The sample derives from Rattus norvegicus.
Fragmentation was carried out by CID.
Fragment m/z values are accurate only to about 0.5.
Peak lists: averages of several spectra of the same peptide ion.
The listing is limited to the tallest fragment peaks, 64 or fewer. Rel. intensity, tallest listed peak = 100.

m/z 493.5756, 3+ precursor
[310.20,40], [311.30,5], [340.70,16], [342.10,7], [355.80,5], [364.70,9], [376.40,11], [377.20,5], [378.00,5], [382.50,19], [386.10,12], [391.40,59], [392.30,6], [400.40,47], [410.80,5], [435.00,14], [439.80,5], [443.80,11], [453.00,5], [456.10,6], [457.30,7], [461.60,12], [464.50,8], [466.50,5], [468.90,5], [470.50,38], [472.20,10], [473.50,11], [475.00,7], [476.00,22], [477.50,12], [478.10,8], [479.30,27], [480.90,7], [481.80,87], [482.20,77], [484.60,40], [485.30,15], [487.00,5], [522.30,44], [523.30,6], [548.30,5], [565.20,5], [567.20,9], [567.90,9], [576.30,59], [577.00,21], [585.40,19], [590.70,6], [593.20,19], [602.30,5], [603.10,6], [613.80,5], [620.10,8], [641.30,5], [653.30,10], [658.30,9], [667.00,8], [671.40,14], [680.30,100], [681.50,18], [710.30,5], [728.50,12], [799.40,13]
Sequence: KPSVDNSASAPDYK
Probability correct: 0.99
Could also be: none
Residues the ladder does not order: K1-N6, P11-D12, Y13-K14
Peaks accounted for: 310.20 -> y2+ | 522.30 -> y4+ | 593.20 -> y5+ | 680.30 -> y6+ | 340.70 -> y6++ | 376.40 -> y7++ | 641.30 -> b6+ | 728.50 -> b7+ | 364.70 -> b7++ | 799.40 -> b8+ | 400.40 -> b8++ | 443.80 -> b9++ | 479.30 -> b10++ | 585.40 -> b12++ | 391.40 -> b8-H2O++ | 576.30 -> b12-H2O++ or y5-NH3+ | 523.30 -> y4+ iso1